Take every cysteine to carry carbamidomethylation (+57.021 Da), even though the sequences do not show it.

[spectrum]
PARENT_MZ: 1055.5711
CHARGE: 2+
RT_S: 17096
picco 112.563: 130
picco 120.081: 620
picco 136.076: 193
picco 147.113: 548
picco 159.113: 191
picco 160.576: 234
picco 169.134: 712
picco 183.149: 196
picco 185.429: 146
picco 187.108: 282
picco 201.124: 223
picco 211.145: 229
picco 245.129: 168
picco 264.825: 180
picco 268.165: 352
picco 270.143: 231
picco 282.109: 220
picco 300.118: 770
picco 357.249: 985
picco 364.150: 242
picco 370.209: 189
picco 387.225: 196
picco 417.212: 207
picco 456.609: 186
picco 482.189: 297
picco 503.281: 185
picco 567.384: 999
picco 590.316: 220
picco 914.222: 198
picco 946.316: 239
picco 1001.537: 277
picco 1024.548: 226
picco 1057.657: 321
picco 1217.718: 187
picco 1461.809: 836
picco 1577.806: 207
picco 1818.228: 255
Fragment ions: {"y1 +K": 147.11, "y3 +PL": 357.25, "y5 +PL": 567.38, "y9": 1057.66, "y10 +C": 1217.72, "y12 +PF": 1461.81, "b2 +VS": 187.11, "b4 +VT": 387.23, "b3-H2O": 268.17, "a2": 159.11, "int LP-CO": 183.15, "int VT": 201.12, "int LP": 211.15, "int PF": 245.13, "int TFD": 364.15, "Imm-F": 120.08, "Imm-Y": 136.08}
Best hit: VSVTFDPFCYLTLPLPLK 90%
Mods: only the fixed ones; Mass error: +2.7 ppm; Matched intensity: 56%; Source protein: Ubiquitin carboxyl-terminal hydrolase 4 (USP4, Q13107); Protein's organism: Homo sapiens

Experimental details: Species: Homo sapiens. Sample conditions: material: ejaculated spermatozoa. The peptides result from digestion with trypsin. Dissociation method: HCD.